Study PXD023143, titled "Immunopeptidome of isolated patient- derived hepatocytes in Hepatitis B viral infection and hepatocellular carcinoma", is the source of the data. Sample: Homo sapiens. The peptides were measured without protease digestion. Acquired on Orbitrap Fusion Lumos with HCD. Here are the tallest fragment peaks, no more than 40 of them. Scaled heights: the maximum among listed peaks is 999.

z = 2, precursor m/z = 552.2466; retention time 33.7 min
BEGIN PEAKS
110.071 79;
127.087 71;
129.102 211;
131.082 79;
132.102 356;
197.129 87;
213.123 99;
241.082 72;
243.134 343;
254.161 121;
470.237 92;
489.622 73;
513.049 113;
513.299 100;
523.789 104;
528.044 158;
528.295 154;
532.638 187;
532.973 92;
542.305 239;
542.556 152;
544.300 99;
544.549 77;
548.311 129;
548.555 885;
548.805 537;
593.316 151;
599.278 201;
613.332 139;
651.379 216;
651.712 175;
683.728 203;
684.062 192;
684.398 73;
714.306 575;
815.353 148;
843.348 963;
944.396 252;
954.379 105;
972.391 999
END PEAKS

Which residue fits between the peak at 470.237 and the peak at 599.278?
Here the gap is 129.041, a match for glutamate (E) with its residue mass of 129.043.

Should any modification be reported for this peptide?
No.

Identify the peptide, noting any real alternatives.
* RPSEEDEEL (0.99)

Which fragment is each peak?
b8 = 972.391; b7 = 843.348; b6 = 714.306; y1 = 132.102; y2-H2O = 243.134; a8 = 944.396; b5 = 599.278; a7 = 815.353; b2 = 254.161; b8-H2O = 954.379; b4 = 470.237

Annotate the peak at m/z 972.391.
The peak at m/z 972.391 belongs to b8, i.e. the first 8 residues (RPSEEDEE), charge 1+.